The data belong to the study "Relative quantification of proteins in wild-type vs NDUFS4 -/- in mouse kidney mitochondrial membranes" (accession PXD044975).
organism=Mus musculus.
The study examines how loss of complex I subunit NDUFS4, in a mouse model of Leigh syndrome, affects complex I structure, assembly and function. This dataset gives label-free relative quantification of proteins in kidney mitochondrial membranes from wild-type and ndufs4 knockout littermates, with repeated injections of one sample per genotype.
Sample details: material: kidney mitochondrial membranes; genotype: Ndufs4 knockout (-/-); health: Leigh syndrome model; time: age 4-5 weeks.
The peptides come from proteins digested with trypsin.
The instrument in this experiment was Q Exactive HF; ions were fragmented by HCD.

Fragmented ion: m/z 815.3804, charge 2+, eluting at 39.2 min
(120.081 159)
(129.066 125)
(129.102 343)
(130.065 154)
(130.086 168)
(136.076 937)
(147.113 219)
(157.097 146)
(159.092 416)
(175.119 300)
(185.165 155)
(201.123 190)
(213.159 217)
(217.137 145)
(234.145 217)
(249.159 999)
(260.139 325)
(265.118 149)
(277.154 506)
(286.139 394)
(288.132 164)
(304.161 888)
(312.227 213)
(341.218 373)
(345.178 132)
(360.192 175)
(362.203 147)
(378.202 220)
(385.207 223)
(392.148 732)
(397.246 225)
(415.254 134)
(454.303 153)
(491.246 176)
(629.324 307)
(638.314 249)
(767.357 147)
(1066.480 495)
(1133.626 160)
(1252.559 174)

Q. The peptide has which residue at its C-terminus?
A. It is lysine (K).

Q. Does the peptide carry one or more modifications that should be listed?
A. No modifications to list.

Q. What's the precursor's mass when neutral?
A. By the relation M = (m/z − 1.00728) × 2, M is 1628.746 Da.

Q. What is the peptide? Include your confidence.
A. {"IYTWGNQEFEQSK": "99%"}

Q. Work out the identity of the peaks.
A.
120.081,imm(F)
129.102,y1-18
130.086,y1-17
136.076,imm(Y)
147.113,y1
159.092,imm(W)
234.145,y2
249.159,a2
260.139,internal-TW-28
265.118,internal-YT
277.154,b2
288.132,internal-TW
345.178,y3-17
360.192,b3-18
362.203,y3
378.202,b3
491.246,y4
638.314,y5
767.357,y6
1066.480,y9
1252.559,y10

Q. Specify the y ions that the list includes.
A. y1, y2, y3, y4, y5, y6, y9 and y10.

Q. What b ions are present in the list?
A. b2 and b3.

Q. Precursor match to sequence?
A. Theoretical m/z 815.3808; mass error -0.5 ppm.